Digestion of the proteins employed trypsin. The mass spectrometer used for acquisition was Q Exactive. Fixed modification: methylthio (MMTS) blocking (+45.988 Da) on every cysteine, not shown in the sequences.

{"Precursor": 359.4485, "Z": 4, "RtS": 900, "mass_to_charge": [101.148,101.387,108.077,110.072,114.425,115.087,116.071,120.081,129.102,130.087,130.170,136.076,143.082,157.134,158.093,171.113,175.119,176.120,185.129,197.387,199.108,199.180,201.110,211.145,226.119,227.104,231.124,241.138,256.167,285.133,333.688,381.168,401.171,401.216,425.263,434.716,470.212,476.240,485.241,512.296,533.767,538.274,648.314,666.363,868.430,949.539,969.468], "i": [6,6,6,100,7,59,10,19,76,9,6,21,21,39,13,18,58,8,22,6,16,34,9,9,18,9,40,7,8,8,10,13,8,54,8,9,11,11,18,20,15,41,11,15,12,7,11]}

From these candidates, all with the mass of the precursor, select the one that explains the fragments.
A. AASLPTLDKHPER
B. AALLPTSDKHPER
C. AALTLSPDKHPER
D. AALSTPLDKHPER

Option B. Ion matches (b and y): 7 for A, 13 for B, 8 for C and 8 for D.

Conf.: 0.99
Ions assigned: 175.119 y1 | 401.216 y3 | 201.110 y3^2 | 538.274 y4 | 666.363 y5 | 333.688 y5^2 | 868.430 y7 | 434.716 y7^2 | 969.468 y8 | 485.241 y8^2 | 533.767 y9^2 | 143.082 b2 | 256.167 b3 | 158.093 y1-NH3 | 476.240 y8-H2O^2 | 115.087 a2 | 157.134 int(AL-CO) | 171.113 int(PT-CO) | 185.129 int(AL) | 199.108 int(PT) | 211.145 int(LP) | 227.104 int(PE) | 110.072 immonium H